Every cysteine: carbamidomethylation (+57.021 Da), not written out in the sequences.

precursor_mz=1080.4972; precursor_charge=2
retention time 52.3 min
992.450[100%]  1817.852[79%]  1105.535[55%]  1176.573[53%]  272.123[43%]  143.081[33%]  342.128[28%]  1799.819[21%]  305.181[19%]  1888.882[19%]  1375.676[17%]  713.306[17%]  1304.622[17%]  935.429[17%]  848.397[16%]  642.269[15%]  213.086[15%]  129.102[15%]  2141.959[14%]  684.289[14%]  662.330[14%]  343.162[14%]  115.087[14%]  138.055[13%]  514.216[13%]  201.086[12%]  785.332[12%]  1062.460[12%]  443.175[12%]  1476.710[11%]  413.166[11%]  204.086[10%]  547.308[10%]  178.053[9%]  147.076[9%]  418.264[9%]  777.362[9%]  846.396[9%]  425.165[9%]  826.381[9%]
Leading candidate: AAEAPDETAQALGSADDELSAK (confidence 99%)
Modifications: none; Precursor mass error: -3.1 ppm; Cleavages seen: 16 of 21; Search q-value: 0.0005; Source protein: EF-hand domain-containing protein D2 (Efhd2, Q9D8Y0); Residues: 37-58; Species: Mus musculus; Measured neutral mass: 2158.980 Da; Stretches of unproven order: P5-E7, S20-K22
Interpreted peaks: 115.09 = a2+, 129.10 = y1-H2O+, 143.08 = b2+, 201.09 = internal AE, 213.09 = internal PD, 272.12 = b3+, 305.18 = y3+, 342.13 = internal PDE, 343.16 = b4+, 413.17 = internal EAPD, 418.26 = y4+, 443.18 = internal PDET, 514.22 = internal PDETA, 547.31 = y5+, 642.27 = internal PDETAQ, 662.33 = y6+, 684.29 = b7+, 777.36 = y7+, 785.33 = b8+, 848.40 = y8+, 935.43 = y9+, 992.45 = y10+, 1105.54 = y11+, 1176.57 = y12+, 1304.62 = y13+, 1375.68 = y14+, 1476.71 = y15+, 1799.82 = y18-H2O+, 1817.85 = y18+, 1888.88 = y19+

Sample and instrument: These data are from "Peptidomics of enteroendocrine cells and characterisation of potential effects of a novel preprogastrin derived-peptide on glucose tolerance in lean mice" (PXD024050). The sample derives from Mus musculus. The peptides were analyzed without enzymatic digestion. Recorded on Q Exactive.